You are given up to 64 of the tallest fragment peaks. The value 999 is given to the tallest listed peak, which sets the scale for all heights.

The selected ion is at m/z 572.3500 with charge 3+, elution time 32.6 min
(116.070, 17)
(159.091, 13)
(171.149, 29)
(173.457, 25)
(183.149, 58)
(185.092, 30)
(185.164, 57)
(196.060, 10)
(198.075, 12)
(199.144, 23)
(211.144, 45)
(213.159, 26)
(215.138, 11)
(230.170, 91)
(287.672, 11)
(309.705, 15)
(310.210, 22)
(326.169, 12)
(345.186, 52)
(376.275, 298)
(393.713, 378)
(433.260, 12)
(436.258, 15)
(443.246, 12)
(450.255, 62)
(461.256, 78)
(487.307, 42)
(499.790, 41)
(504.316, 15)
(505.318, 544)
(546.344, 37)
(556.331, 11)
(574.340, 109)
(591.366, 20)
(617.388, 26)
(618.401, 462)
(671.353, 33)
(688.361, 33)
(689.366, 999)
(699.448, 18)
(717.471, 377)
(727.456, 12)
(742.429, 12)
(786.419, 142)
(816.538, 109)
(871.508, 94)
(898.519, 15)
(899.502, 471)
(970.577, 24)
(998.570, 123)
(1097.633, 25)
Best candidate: [+229.1629]-GSSIDPLVVLEK[+229.1629] (confidence 99%)
Modified residues: a TMT 6/10/11-plex tag on the N-terminus and a TMT 6/10/11-plex tag on K12
Elemental formula: C72[13C]8H137N15[15N]2O23
Precursor mass error: -0.0 ppm
Explained intensity: 84%
Organism: Arabidopsis thaliana
Measured neutral mass: 1714.028 Da
Annotated peaks: 689.37 is b(5); 505.32 is y(2); 899.50 is b(7); 618.40 is y(3); 717.47 is y(4); 376.28 is y(1); 786.42 is b(6); 998.57 is b(8); 816.54 is y(5); 574.34 is b(4); 871.51 is a(7); 230.17 is tag ion; 461.26 is b(3); 183.15 is internal PL-CO; 185.16 is internal LV-CO; 211.14 is internal PL; 487.31 is y(2)-H2O; 546.34 is a(4); 671.35 is b(5)-H2O; 171.15 is internal VV-CO; 213.16 is internal LV; 1097.63 is b(9); 970.58 is a(8); 199.14 is internal VV; 310.21 is internal PLV; 309.71 is y(3)^2; 326.17 is internal IDP; 443.25 is b(3)-H2O; 433.26 is a(3); 556.33 is b(4)-H2O

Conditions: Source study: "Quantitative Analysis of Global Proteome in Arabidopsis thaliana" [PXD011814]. Source organism: Arabidopsis thaliana. Conditions of this sample: material: seedling. Protein digestion was performed with trypsin. Which instrument and fragmentation? Q Exactive and HCD.